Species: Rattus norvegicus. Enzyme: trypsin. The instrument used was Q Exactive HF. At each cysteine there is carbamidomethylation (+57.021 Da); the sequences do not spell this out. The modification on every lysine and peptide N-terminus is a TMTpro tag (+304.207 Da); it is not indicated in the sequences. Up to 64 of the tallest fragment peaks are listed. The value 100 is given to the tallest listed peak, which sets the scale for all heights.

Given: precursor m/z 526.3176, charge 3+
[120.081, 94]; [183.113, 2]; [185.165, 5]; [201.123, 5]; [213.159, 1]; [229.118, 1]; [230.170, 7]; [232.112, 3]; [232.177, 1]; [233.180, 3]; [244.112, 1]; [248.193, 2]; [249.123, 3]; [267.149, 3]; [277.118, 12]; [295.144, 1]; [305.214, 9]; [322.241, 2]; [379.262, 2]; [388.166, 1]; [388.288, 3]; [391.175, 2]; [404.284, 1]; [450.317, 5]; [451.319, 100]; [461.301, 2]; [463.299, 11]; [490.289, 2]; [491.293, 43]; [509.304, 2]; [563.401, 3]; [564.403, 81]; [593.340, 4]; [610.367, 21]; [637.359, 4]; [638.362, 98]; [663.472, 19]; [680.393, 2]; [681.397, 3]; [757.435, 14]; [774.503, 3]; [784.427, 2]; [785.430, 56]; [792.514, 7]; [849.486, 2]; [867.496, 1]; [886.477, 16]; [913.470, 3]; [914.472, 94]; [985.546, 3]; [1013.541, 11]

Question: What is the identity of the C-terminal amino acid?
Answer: K, that is, lysine.

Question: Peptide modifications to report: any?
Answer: Modifications to report: none.

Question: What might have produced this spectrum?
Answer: WFFEVLK
How sure: very high
Other candidates: none

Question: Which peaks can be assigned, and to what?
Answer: 120.081 [immonium F] | 185.165 [internal-VL-28] | 201.123 [internal-EV-28] | 213.159 [internal-VL] | 229.118 [internal-EV] | 249.123 [internal-FE-28] | 267.149 [internal-FF-28] | 277.118 [internal-FE] | 295.144 [internal-FF] | 305.214 [intact tag] | 451.319 [y1] | 463.299 [a1] | 491.293 [b1] | 564.403 [y2] | 610.367 [a2] | 638.362 [b2] | 663.472 [y3] | 757.435 [a3] | 774.503 [y4-18] | 785.430 [b3] | 792.514 [y4] | 886.477 [a4] | 914.472 [b4] | 985.546 [a5] | 1013.541 [b5]

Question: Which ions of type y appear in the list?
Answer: y1, y2, y3 and y4.

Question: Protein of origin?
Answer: TLC domain containing 4 (Tlcd4, D4AAE5), residues 159 to 165 (shared; other genes: 1).

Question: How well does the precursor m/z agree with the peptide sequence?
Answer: The calculated m/z comes out at 526.3176, for an error of 0.0 ppm.